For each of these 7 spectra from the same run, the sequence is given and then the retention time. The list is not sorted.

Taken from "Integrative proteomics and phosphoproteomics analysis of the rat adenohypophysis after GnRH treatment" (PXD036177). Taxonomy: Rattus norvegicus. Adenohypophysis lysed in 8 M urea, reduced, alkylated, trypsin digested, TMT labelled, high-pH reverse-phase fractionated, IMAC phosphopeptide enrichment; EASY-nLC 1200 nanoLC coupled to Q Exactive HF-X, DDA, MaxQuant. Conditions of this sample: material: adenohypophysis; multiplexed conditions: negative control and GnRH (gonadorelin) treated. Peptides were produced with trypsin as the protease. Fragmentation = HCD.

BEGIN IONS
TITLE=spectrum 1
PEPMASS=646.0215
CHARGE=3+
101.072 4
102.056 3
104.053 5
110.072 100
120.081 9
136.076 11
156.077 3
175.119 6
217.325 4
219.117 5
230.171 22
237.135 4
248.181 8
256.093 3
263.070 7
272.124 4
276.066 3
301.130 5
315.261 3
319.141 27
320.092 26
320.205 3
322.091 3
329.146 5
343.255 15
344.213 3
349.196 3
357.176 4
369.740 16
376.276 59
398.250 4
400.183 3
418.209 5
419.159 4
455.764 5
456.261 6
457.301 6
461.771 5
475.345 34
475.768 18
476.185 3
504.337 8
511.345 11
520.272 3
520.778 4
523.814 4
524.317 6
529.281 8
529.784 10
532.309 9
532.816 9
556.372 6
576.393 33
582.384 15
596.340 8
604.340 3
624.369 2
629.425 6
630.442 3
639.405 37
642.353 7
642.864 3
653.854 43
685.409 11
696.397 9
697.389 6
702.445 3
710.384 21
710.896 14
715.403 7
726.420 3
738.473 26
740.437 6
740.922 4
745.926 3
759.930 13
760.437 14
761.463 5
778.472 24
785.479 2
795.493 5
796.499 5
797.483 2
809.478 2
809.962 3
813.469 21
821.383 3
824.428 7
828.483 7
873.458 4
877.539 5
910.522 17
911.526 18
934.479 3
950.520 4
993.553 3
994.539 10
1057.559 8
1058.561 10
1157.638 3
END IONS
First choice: [TMT6plex]-NLVEQHIQDIVVHY
Estimated confidence: confident
Assignments: 110.07 [imm. H] | 653.85 [b9 2+] | 319.14 [y2] | 230.17 [whole tag] | 813.47 [b5] | 475.77 [b6 2+] | 760.44 [b11 2+ isotope] | 759.93 [b11 2+] | 685.41 [b4] | 136.08 [imm. Y] | 532.82 [b7 2+ isotope] | 532.31 [b7 2+] | 596.34 [b8 2+] | 556.37 [b3] | 457.30 [b2] | 418.21 [y3] | 301.13 [y2-H2O] | 950.52 [b6] | 101.07 [imm. Q] | 357.18 [internal VEQ] | 102.06 [imm. E] | 344.21 [b1] | 785.48 [a5]
RT (min): 46.1

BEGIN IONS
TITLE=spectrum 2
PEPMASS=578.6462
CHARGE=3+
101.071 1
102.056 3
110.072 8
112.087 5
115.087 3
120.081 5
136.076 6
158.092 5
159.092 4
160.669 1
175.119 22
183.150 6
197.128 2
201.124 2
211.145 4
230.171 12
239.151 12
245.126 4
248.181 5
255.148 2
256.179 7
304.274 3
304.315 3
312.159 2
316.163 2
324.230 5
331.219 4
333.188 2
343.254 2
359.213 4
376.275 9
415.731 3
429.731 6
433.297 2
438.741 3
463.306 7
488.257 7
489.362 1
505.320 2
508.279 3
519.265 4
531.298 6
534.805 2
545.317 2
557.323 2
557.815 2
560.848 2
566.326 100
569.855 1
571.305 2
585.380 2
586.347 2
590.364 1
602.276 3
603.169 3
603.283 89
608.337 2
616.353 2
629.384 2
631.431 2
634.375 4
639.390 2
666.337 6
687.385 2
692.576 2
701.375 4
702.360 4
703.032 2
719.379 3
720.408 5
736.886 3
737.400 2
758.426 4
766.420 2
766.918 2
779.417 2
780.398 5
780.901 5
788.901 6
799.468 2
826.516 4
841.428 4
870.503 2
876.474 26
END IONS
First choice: [TMT6plex]-EEDVRPIFWASR
Estimated confidence: confident
Assignments: 566.33 [y9 2+] | 603.28 [b3] | 876.47 [y7] | 175.12 [y1] | 230.17 [whole tag] | 488.26 [b2] | 256.18 [internal VR] | 429.73 [b5 2+] | 666.34 [y5] | 183.15 [internal PI-CO] | 120.08 [imm. F] | 112.09 [imm. R-NH3] | 158.09 [y1-NH3] | 211.15 [internal PI] | 245.13 [y2-NH3] | 159.09 [imm. W] | 331.22 [a1] | 519.27 [y4] | 359.21 [b1] | 701.38 [b9 2+] | 841.43 [b5-NH3] | 702.36 [internal PIFWAS] | 102.06 [imm. E] | 438.74 [y7 2+] | 736.89 [b10 2+] | 508.28 [y8-NH3 2+] | 557.32 [y9-H2O 2+] | 779.42 [y6] | 608.34 [b8 2+] | 557.82 [y9-NH3 2+] | 333.19 [y3] | 316.16 [y3-NH3]
RT (min): 40.0

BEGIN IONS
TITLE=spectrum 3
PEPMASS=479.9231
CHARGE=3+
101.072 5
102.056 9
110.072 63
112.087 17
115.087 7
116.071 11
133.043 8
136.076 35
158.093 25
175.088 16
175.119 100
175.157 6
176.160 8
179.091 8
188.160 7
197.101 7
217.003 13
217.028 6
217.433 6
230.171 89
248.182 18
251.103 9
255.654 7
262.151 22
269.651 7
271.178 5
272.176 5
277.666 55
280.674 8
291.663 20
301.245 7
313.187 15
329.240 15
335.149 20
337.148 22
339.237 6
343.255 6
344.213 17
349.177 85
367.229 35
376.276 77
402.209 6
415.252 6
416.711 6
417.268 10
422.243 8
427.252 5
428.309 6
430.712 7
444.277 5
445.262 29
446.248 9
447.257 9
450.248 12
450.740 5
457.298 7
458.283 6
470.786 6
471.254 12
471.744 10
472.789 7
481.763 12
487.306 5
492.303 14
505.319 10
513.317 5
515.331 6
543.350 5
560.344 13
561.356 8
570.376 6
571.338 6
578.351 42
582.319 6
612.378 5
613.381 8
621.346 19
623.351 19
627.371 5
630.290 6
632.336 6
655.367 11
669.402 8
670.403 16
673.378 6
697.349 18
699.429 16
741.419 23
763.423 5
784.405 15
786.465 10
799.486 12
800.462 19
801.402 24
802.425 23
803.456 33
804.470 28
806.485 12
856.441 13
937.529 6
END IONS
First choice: [TMT6plex]-NTHDYW[Oxidation]K[TMT6plex]
Estimated confidence: probable
Assignments: 230.17 [whole tag] | 349.18 [b4 2+] | 376.28 [y1] | 110.07 [imm. H] | 578.35 [y2] | 136.08 [imm. Y] | 445.26 [b2] | 741.42 [y3] | 291.66 [b3 2+] | 697.35 [b4] | 344.21 [b1] | 560.34 [y2-H2O] | 856.44 [y4] | 417.27 [a2] | 430.71 [b5 2+] | 582.32 [b3] | 427.25 [b2-H2O]
RT (min): 18.3

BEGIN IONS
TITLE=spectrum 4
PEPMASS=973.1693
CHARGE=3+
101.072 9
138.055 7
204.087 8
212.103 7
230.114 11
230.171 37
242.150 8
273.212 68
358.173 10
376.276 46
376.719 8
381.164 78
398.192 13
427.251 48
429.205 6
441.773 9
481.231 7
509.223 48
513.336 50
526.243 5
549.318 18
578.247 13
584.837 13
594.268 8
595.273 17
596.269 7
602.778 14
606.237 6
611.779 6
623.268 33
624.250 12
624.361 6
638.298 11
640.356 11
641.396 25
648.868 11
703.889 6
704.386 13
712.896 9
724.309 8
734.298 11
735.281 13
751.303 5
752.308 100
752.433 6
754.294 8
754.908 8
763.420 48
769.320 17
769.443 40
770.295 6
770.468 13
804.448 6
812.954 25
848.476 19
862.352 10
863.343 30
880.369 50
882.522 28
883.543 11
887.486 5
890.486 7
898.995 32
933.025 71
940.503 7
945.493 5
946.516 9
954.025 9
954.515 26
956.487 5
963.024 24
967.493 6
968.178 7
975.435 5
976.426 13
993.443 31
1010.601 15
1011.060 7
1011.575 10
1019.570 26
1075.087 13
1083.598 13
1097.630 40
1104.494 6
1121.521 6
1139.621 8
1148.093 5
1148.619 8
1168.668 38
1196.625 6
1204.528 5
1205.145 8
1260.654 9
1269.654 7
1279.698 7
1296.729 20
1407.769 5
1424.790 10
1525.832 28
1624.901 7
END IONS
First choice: [TMT6plex]-C[Trioxidation]QNEQLQTAVTQQASQIQQHK[TMT6plex]
Estimated confidence: probable
Assignments: 752.31 [b4] | 381.16 [b1] | 513.34 [y2] | 880.37 [b5] | 763.42 [y11 2+] | 509.22 [b2] | 376.28 [y1] | 1097.63 [y7] | 1168.67 [y8] | 230.17 [whole tag] | 623.27 [b3] | 899.00 [y14 2+] | 863.34 [b5-NH3] | 1525.83 [y11] | 1019.57 [y16 2+] | 954.52 [y15-NH3 2+] | 812.95 [y12 2+] | 641.40 [y3] | 963.02 [y15 2+] | 1296.73 [y9] | 848.48 [y13 2+] | 549.32 [y7 2+] | 595.27 [a3] | 1010.60 [y6] | 584.84 [y8 2+] | 1083.60 [y17 2+] | 704.39 [y10-NH3 2+] | 735.28 [b4-NH3] | 976.43 [b6-NH3] | 1075.09 [y17-NH3 2+] | 230.11 [internal QT] | 640.36 [y9-NH3 2+] | 734.30 [b4-H2O] | 648.87 [y9 2+] | 358.17 [internal TQQ] | 862.35 [b5-H2O] | 1424.79 [y10] | 954.03 [y15-H2O 2+] | 1260.65 [y20-NH3 2+] | 441.77 [y5 2+] | 101.07 [imm. Q] | 712.90 [y10 2+] | 1205.15 [y19 2+] | 376.72 [y4-NH3 2+] | 754.91 [y11-NH3 2+] | 242.15 [internal QL] | 481.23 [a2] | 890.49 [y14-NH3 2+] | 1624.90 [y12] | 1279.70 [y9-NH3] | 212.10 [internal QT-H2O] | 1011.06 [y16-NH3 2+] | 1104.49 [b7-NH3] | 967.49 [precursor-NH3 3+] | 1121.52 [b7] | 606.24 [b3-NH3] | 703.89 [y10-H2O 2+] | 1196.63 [y19-NH3 2+] | 804.45 [y12-NH3 2+] | 752.43 [y4-NH3] | 1407.77 [y10-NH3] | 975.44 [b6-H2O]
RT (min): 39.6

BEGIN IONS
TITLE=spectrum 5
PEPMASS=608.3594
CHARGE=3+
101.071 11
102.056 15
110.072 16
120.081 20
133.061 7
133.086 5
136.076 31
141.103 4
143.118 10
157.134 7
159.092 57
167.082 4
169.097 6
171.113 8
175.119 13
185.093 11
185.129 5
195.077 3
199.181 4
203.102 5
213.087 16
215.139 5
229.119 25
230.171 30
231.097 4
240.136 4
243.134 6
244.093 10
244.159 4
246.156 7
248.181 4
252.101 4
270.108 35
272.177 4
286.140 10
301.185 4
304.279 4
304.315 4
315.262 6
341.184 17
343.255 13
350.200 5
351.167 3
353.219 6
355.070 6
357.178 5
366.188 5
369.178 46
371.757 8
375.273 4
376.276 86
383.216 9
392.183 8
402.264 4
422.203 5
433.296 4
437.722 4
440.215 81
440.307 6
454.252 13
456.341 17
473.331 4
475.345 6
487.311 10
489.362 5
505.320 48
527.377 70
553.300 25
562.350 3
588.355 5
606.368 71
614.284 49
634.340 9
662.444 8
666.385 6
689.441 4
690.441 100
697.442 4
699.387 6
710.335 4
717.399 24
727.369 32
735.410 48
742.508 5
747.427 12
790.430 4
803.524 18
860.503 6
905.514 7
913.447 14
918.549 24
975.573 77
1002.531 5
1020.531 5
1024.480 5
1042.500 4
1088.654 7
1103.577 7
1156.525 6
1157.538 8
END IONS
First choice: [TMT6plex]-ILAYIDGLETEK[TMT6plex]
Estimated confidence: confident
Assignments: 690.44 [b4] | 376.28 [y1] | 975.57 [b7] | 606.37 [y3] | 527.38 [b3] | 735.41 [y4] | 505.32 [y2] | 136.08 [imm. Y] | 230.17 [whole tag] | 229.12 [internal ID] | 717.40 [y4-H2O] | 918.55 [b6] | 803.52 [b5] | 456.34 [b2] | 213.09 [internal ET-H2O] | 102.06 [imm. E] | 343.26 [b1] | 286.14 [internal IDG] | 143.12 [internal GL-CO] | 487.31 [y2-H2O] | 392.18 [internal YID] | 171.11 [internal GL] | 662.44 [a4] | 157.13 [internal LA-CO] | 1088.65 [b8] | 905.51 [y6] | 243.13 [internal LE] | 315.26 [a1] | 588.36 [y3-H2O] | 203.10 [internal ET-CO] | 1002.53 [y7-H2O] | 215.14 [internal LE-CO] | 185.13 [internal LA] | 231.10 [internal ET] | 244.16 [y2-H2O 2+]
RT (min): 51.5

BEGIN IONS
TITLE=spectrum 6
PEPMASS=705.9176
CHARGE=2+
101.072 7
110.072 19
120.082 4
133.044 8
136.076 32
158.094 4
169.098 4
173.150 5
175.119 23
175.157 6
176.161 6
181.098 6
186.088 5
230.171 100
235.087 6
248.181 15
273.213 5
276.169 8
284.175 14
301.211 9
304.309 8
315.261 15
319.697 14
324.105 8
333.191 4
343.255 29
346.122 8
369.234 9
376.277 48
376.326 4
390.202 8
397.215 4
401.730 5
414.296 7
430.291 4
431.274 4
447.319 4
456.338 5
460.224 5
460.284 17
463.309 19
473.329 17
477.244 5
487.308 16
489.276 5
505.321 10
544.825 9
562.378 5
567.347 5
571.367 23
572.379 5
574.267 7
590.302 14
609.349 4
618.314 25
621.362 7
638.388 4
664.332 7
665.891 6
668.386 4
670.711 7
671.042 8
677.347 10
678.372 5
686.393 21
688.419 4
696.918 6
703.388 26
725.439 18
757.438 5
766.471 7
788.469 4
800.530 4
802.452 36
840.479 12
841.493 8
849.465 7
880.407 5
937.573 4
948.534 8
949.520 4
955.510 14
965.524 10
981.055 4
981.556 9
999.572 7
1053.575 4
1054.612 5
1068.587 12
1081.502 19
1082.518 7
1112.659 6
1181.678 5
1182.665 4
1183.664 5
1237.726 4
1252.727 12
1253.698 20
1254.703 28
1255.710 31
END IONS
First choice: [TMT6plex]-LIN[Deamidated]DYVSK[TMT6plex]
Estimated confidence: confident
Assignments: 230.17 [whole tag] | 376.28 [y1] | 136.08 [imm. Y] | 343.26 [b1] | 571.37 [b3] | 686.39 [b4] | 463.31 [y2] | 725.44 [y4] | 315.26 [a1] | 955.51 [y6] | 840.48 [y5] | 1068.59 [y7] | 948.53 [b6] | 849.47 [b5] | 696.92 [precursor-H2O 2+] | 456.34 [b2] | 562.38 [y3] | 668.39 [b4-H2O]
RT (min): 41.1

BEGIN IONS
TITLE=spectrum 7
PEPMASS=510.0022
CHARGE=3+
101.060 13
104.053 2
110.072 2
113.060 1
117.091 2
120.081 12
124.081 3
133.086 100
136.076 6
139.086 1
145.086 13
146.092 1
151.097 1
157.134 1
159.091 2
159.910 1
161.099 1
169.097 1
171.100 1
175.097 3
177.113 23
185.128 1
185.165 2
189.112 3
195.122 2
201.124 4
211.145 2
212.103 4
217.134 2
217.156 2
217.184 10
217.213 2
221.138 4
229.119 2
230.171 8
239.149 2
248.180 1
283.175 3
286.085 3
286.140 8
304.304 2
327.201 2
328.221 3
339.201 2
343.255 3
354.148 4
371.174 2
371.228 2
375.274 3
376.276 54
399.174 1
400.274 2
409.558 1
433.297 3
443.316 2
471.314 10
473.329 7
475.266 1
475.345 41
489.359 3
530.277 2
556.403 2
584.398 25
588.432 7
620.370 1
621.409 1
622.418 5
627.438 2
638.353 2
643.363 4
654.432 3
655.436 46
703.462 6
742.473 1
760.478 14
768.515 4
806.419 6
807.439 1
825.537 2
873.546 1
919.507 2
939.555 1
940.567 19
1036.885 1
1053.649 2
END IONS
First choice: [TMT6plex]-IGAIAIGDLVK[TMT6plex]
Estimated confidence: confident
Assignments: 376.28 [y1] | 655.44 [b5] | 475.35 [y2] | 584.40 [b4] | 940.57 [b8] | 760.48 [y5] | 471.31 [b3] | 230.17 [whole tag] | 286.14 [internal IGD] | 588.43 [y3] | 703.46 [y4] | 768.52 [b6] | 201.12 [internal DL-CO] | 343.26 [b1] | 825.54 [b7] | 556.40 [a4] | 627.44 [a5] | 1053.65 [b9] | 229.12 [internal DL] | 443.32 [a3] | 400.27 [b2] | 157.13 [internal AI-CO] | 742.47 [y5-H2O] | 185.13 [internal AI]
RT (min): 49.5